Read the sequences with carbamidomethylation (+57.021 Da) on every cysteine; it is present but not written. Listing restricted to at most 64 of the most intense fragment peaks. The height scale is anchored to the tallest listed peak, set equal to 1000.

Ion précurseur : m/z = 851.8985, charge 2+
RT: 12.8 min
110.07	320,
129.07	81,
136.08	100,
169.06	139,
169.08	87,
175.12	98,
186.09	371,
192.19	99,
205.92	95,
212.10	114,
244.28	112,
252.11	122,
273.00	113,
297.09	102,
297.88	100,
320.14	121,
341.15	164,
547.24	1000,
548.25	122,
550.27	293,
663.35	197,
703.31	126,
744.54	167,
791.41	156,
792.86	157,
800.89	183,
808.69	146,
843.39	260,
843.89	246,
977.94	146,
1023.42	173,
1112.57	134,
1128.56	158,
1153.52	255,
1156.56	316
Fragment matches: 110.07 -> H immonium, 169.06 -> b2-NH3, 186.09 -> b2, 212.10 -> int(PGG), 252.11 -> int(NH), 341.15 -> int(PGGE), 547.24 -> y6, 550.27 -> b5, 663.35 -> b6, 791.41 -> b7, 1128.56 -> a10, 1153.52 -> y11, 1156.56 -> b10
Possible identities:
#1 GQINHLQNNHPGGEST	90%
Mods: none; Formula: C69H107N25O26; Monoisotopic mass: 1701.7819 Da; Mass error: +0.3 ppm; Backbone bonds with an ion: 5 of 15; Source protein: DNA repair protein (VC_1909, Q9KQT9); Protein positions: 106-121; Organism: Vibrio cholerae; Neutral mass: 1701.782 Da

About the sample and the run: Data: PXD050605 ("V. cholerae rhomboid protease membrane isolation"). Derived from Vibrio cholerae O1 biovar El Tor str. N16961. Cells lysed by French Press, membranes pelleted by ultracentrifugation, SDS-PAGE gel cut into 10 bands, in-gel trypsin digestion, nanoLC-MS/MS on Orbitrap Fusion Lumos, data-dependent acquisition. The sample: strain: N16961; material: membrane fraction; fraction: gel band 10. The sample was digested using trypsin. For these measurements the instrument was Orbitrap Fusion Lumos.